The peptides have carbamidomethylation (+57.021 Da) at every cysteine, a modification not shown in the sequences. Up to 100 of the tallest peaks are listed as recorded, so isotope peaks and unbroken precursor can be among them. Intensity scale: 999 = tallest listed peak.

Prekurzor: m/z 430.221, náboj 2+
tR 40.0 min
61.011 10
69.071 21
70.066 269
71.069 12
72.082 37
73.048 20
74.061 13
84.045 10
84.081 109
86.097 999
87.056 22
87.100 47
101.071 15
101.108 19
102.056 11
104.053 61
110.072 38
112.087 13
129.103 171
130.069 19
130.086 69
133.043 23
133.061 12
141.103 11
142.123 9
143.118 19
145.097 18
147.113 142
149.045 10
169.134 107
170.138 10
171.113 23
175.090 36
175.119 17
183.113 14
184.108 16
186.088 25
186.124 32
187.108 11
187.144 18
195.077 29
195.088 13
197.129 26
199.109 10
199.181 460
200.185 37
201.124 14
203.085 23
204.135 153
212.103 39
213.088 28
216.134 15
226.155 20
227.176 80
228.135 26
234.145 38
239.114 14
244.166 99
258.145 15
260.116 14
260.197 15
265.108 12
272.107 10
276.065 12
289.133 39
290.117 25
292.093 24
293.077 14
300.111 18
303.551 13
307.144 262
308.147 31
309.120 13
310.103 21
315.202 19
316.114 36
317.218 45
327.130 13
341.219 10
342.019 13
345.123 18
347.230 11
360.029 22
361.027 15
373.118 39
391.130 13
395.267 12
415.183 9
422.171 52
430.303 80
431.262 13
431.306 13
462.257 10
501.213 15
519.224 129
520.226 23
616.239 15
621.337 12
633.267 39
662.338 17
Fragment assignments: 70.066 imm(P) | 71.069 imm(P) isotope | 84.081 imm(K-NH3) | 86.097 imm(L/I) | 87.056 imm(N) | 87.100 imm(L/I) isotope | 101.108 imm(K) | 129.103 y1-H2O | 130.086 y1-NH3 | 133.043 imm(C(cam)) | 147.113 y1 | 184.108 int(NP-CO) | 199.181 a2 | 200.185 a2 isotope | 212.103 int(NP) | 213.088 int(PD) | 227.176 b2 | 228.135 int(IN) | 260.116 y4++ | 276.065 int(DC) | 289.133 y2-H2O | 290.117 y2-NH3 | 307.144 y2 | 308.147 y2 isotope | 327.130 int(NPD) | 341.219 b3 | 373.118 int(PDC) | 422.171 y3 | 501.213 y4-H2O | 519.224 y4 | 520.226 y4 isotope | 616.239 y5-NH3 | 633.267 y5
First choice: LINPDCK (secure)
Mods: only the fixed ones | Theoretical neutral mass: 858.4269 Da | Precursor neutral mass: 858.427 Da | Residues whose order the peaks leave open: none

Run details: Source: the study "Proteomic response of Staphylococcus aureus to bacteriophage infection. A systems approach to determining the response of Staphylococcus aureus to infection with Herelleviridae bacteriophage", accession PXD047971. The sample was sourced from Staphylococcus aureus. Digestion: trypsin. MS/MS acquired on Q Exactive HF.